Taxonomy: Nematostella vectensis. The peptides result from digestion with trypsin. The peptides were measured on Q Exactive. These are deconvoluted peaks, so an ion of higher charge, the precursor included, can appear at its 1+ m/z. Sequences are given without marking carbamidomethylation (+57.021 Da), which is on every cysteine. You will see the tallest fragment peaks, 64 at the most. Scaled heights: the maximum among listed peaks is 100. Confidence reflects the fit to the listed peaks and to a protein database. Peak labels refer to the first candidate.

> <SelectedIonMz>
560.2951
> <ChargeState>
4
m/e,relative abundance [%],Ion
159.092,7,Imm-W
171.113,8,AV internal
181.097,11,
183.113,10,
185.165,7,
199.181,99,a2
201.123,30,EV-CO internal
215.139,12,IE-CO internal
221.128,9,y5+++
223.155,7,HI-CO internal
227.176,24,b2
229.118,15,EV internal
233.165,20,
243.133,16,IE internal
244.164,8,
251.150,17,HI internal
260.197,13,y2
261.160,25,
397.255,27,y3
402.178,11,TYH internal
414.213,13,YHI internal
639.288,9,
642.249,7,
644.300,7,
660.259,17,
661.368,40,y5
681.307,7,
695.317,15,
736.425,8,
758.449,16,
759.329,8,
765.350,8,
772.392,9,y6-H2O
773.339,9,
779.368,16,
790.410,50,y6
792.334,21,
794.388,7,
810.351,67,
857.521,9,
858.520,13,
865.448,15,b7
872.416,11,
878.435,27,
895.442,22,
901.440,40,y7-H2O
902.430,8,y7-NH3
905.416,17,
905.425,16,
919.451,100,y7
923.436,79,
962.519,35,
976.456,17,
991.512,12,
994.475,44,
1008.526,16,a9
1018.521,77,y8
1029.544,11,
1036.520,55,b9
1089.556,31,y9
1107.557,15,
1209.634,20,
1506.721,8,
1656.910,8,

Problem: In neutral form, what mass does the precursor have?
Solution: 2237.151 Da [(m/z − 1.00728) × 4].

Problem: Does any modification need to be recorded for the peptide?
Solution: No, there is none to report.

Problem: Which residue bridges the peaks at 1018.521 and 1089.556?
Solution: Gap: 71.035 | Match: alanine (A) | Residue mass: 71.037

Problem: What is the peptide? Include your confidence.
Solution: IIEVSHWGNIAVEETYHIK [99%]

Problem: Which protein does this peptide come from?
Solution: Dolichyl-diphosphooligosaccharide--protein glycosyltransferase subunit 1 (NEMVEDRAFT_v1g241029, A7RVR9), residues 230 to 248.